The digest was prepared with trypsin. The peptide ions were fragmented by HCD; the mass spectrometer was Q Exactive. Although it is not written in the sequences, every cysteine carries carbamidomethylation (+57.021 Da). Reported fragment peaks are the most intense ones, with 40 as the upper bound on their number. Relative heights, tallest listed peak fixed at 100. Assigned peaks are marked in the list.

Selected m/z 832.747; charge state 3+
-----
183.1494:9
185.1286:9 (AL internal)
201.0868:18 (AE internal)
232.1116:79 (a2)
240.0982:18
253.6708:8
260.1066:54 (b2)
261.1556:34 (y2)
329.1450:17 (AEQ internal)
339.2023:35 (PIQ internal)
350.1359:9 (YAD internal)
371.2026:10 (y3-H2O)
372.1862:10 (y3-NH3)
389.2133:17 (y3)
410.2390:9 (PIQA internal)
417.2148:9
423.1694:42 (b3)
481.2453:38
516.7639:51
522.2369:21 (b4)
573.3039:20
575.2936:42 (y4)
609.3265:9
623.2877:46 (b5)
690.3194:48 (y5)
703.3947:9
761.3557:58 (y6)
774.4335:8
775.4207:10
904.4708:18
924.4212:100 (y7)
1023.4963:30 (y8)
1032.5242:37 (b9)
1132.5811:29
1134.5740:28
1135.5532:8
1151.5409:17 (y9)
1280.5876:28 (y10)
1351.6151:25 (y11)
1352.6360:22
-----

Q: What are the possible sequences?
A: CVYVTPIQALAEQVYADWQNK (99%)

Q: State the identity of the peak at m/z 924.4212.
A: m/z 924.4212 = y7; the last 7 residues (YADWQNK), charge 1+.